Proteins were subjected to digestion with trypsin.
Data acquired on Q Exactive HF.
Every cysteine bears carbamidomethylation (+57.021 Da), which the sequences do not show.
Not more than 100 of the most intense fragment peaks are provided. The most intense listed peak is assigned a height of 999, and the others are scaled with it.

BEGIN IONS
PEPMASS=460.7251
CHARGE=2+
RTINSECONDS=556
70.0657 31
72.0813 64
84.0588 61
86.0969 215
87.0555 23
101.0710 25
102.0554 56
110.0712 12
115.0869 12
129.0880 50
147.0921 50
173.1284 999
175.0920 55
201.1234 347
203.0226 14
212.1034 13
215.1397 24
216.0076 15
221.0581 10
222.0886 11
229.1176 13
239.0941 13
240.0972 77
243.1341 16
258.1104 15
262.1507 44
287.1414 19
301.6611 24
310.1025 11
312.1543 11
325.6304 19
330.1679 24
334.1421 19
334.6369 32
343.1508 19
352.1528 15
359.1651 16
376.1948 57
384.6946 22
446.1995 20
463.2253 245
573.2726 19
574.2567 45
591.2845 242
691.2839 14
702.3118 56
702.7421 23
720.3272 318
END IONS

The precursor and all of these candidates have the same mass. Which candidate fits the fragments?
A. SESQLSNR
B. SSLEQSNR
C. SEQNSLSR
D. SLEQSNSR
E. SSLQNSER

Pick D, SLEQSNSR.

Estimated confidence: very high, 98%
Interpreted peaks: 86.0969 Imm-L/I; 87.0555 Imm-N; 101.0710 Imm-Q; 102.0554 Imm-E; 173.1284 a2; 201.1234 b2; 215.1397 internal-LE-CO; 240.0972 internal-EQ-H2O; 243.1341 internal-LE; 258.1104 internal-EQ; 262.1507 y2; 287.1414 y5-H2O^2+; 312.1543 b3-H2O; 330.1679 b3; 352.1528 y6-NH3^2+; 359.1651 y3-NH3; 376.1948 y3; 446.1995 y4-NH3; 463.2253 y4; 573.2726 y5-H2O; 574.2567 y5-NH3; 591.2845 y5; 702.3118 y6-H2O; 720.3272 y6